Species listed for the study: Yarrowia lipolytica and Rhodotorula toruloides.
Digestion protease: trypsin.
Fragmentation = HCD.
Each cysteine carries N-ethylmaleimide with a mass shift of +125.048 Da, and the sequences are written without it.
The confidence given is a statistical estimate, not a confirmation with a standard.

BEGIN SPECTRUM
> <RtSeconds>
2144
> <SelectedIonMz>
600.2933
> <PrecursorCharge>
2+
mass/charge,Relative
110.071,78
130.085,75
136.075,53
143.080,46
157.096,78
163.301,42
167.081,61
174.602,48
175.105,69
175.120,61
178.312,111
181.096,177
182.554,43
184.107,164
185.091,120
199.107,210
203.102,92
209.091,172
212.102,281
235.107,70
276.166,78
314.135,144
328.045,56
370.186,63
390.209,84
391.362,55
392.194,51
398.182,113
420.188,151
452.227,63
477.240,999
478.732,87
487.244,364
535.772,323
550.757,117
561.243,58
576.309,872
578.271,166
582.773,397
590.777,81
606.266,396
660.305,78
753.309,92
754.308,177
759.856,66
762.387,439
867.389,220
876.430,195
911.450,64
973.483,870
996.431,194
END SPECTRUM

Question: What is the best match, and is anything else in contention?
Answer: EPPNWVSNTR
Conf.: confident, 99%

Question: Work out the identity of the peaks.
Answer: 175.120 y1 +R | 276.166 y2 +T | 390.209 y3 +N | 477.240 y4 +S | 576.309 y5 +V | 762.387 y6 +W | 876.430 y7 +N | 973.483 y8 +P | 487.244 y8^2+ | 535.772 y9^2+ +P | 478.732 y8-NH3^2+ | 209.091 b2-H2O | 420.188 b4-H2O | 606.266 b5-H2O | 199.107 a2 | 184.107 int. PN-CO | 212.102 int. PN | 398.182 int. PNW

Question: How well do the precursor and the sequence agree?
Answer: The calculated m/z comes out at 600.2938, for an error of -0.9 ppm.

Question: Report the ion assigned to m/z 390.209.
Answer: m/z 390.209 = y3; the last 3 residues (NTR), charge 1+.